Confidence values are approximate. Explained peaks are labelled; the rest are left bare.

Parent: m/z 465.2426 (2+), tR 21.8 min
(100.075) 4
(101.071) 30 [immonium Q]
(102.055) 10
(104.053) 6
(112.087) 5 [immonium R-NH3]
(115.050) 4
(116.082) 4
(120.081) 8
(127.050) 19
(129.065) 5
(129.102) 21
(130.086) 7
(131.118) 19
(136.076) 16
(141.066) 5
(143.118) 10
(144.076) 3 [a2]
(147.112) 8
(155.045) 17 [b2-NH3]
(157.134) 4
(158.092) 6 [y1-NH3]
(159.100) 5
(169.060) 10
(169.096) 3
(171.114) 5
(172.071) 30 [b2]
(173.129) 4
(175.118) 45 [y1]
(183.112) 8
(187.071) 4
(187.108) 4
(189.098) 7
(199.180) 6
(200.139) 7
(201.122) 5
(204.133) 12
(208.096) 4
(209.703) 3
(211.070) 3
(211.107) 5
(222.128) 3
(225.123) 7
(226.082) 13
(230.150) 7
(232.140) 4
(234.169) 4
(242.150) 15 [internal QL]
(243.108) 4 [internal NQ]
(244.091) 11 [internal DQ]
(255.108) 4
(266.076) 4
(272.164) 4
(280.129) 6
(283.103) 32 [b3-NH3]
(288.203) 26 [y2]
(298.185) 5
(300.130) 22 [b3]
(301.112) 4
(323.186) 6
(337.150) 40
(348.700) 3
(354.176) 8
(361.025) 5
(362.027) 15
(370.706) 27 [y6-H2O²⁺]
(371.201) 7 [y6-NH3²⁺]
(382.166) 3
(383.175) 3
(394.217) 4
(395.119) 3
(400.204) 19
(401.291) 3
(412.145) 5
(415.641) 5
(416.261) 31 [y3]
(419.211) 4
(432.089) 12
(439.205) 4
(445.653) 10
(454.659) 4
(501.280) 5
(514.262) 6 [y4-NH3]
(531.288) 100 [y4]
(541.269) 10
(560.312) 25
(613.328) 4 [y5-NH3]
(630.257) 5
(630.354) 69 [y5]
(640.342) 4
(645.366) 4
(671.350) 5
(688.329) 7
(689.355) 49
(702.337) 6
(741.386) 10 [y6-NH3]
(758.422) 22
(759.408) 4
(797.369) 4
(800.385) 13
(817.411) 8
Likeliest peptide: GNQVDQLR (0.99)
Modifications: none; Precursor error: -2.1 ppm; Explained intensity: 44%; Bonds covered: 6 of 7; Organism: Marchantia polymorpha

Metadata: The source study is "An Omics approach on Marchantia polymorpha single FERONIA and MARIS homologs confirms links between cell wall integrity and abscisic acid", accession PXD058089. Species of origin: Marchantia polymorpha. Conditions of this sample: run type: fraction series; material: thallus with rhizoids; pooled conditions: Tak-1, Tak-2, Mpfer-1, Mpmri-1; extract: strong cation exchange fractionation; fraction: SCX fraction 5. The protease here was trypsin. Fragment spectra were generated by HCD and measured on Q Exactive Plus.